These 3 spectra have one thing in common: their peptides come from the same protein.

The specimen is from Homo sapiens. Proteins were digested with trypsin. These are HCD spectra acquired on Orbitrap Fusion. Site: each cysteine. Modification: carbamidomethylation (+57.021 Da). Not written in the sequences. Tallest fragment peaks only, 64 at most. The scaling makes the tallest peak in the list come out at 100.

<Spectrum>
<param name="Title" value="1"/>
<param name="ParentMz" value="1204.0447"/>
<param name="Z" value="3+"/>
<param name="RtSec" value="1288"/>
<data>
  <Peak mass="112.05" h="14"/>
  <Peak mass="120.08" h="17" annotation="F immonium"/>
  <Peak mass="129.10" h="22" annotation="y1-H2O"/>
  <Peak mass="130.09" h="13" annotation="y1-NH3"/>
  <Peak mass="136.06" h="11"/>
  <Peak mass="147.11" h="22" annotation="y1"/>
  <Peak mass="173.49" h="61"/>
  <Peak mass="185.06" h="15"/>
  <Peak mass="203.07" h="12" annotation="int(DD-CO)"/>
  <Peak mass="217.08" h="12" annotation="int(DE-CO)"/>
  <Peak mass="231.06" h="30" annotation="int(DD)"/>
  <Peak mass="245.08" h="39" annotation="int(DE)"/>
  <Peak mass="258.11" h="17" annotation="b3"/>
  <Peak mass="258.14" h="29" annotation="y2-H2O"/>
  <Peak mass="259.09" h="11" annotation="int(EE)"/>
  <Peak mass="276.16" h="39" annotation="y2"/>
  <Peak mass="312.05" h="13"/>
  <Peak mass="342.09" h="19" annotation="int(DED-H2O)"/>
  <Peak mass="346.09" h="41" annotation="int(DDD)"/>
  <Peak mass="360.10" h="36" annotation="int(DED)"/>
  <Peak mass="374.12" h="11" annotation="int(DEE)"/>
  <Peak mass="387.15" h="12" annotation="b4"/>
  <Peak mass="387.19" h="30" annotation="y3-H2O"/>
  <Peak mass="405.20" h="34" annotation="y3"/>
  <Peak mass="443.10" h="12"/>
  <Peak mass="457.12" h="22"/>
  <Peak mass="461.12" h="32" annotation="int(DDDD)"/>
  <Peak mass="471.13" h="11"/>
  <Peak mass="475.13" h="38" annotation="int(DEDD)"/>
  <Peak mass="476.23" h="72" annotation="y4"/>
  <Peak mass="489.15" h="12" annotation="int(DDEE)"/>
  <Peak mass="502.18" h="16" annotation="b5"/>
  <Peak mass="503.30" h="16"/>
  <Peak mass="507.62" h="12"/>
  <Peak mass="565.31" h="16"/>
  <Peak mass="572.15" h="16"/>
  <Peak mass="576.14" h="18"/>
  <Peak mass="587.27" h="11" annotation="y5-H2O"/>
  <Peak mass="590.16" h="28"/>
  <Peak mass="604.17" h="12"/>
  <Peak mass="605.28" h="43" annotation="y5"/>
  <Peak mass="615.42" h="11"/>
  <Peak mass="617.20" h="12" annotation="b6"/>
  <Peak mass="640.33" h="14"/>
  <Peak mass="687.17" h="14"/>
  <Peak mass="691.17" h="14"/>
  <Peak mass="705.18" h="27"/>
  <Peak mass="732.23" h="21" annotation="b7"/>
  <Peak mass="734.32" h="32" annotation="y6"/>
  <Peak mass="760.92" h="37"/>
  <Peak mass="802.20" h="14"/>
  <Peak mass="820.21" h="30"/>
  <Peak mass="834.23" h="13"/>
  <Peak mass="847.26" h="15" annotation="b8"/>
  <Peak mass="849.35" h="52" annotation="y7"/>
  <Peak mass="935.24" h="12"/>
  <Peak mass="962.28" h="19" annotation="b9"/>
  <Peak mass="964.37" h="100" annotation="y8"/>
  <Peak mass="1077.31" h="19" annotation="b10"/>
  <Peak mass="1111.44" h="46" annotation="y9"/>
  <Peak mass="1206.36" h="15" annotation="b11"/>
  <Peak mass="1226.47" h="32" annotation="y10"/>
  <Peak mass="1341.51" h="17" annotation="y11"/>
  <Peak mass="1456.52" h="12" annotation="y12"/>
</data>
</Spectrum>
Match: AADEDDDDDDEEDDDEDDDDDDFDDEEAEEK (almost certain, 99%)

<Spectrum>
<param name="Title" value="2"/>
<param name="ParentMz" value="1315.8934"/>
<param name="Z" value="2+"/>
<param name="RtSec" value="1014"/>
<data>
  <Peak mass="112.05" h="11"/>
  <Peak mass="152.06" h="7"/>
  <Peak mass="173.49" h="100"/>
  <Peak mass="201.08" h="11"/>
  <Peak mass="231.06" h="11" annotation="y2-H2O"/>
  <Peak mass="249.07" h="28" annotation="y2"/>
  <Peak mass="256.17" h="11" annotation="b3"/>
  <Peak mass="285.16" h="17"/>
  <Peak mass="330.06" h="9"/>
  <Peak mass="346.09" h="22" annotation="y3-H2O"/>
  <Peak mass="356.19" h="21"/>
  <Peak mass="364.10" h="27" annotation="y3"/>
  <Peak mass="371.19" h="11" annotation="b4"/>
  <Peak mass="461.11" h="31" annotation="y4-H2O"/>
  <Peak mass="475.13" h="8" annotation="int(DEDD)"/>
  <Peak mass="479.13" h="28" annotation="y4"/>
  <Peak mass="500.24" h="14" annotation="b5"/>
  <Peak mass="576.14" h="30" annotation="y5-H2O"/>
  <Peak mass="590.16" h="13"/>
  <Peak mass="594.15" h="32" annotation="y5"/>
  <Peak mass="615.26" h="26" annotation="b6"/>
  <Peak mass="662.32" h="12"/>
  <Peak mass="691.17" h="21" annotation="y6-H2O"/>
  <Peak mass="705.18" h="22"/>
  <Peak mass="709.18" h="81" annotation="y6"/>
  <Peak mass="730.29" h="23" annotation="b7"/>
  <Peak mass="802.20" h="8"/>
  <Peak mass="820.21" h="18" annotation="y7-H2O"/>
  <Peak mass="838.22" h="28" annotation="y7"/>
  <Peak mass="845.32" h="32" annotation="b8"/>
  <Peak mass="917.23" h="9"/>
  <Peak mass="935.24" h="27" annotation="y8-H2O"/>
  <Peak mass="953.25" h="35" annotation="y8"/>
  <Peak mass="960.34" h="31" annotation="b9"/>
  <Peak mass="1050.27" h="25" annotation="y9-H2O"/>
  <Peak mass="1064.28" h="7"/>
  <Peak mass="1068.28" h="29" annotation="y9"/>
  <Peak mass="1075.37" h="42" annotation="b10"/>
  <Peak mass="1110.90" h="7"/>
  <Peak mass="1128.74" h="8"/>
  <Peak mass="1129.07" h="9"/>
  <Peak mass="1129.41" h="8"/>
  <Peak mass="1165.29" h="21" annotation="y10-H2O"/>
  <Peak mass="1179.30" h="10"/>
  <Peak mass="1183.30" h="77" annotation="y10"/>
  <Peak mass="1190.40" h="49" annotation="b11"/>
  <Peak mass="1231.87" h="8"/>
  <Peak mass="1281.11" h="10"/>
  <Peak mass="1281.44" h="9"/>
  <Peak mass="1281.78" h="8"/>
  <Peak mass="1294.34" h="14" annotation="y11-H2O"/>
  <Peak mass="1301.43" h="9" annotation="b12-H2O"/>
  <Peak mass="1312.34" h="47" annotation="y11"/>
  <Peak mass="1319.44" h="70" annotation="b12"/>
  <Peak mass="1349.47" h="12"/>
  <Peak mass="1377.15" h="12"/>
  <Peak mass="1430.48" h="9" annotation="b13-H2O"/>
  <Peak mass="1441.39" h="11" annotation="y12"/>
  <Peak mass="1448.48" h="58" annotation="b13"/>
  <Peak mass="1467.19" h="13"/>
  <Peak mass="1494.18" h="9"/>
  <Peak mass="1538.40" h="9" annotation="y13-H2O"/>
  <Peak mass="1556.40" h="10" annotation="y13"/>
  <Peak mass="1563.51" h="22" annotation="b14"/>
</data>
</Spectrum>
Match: LAADEDDDDDDEEDDDEDDDDDD (almost certain, 99%)

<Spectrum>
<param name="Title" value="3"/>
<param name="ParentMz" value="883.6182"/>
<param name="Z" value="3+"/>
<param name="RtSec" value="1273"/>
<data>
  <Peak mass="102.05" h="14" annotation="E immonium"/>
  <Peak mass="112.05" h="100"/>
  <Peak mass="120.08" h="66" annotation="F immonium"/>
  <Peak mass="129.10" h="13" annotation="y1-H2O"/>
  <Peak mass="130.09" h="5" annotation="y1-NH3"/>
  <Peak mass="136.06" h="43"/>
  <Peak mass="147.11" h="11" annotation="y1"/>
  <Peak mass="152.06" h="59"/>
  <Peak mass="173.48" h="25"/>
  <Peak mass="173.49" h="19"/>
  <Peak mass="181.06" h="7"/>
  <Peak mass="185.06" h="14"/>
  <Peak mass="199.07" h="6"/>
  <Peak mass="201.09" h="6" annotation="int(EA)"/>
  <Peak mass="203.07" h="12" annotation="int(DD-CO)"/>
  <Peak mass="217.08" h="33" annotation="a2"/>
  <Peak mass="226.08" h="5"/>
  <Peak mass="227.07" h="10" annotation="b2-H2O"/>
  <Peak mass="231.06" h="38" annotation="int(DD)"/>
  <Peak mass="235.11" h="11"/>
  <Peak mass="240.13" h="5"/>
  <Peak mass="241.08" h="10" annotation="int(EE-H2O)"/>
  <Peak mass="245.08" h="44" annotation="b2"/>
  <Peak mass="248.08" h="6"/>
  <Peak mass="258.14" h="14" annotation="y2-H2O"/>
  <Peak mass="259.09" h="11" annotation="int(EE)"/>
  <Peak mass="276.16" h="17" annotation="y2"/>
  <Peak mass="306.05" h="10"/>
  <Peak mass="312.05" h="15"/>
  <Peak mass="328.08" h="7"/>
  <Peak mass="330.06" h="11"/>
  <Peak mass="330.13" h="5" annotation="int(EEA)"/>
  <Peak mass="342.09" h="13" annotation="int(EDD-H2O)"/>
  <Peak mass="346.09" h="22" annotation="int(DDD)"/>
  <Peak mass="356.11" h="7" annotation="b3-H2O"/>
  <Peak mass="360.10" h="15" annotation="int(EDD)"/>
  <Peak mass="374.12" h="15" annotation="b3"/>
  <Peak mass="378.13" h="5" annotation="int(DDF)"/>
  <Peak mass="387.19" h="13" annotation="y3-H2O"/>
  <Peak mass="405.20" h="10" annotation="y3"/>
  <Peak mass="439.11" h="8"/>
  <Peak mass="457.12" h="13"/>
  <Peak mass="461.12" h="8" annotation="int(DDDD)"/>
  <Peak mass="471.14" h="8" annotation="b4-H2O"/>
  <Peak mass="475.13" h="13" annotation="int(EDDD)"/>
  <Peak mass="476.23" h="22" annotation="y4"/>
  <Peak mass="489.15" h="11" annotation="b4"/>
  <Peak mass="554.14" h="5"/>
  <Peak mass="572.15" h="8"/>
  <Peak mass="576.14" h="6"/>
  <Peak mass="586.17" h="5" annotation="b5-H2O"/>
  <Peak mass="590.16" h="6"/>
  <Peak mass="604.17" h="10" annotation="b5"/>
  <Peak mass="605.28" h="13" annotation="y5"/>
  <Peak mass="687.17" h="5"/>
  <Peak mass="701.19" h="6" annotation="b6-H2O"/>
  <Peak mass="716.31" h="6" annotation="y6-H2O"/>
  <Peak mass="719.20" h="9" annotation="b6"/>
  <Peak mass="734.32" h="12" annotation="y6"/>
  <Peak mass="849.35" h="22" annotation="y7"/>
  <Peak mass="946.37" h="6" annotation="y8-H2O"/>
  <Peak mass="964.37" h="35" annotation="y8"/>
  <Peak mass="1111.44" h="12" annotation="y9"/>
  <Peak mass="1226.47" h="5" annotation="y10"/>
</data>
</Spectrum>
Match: DEEDDDEDDDDDDFDDEEAEEK (almost certain, 99%)

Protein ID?
Nucleophosmin (NPM1, P06748).

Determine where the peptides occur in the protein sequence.
LAADEDDDDDDEEDDDEDDDDDD (158-180), AADEDDDDDDEEDDDEDDDDDDFDDEEAEEK (159-189), DEEDDDEDDDDDDFDDEEAEEK (168-189).

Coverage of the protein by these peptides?
32 of 294 residues, which is 11%.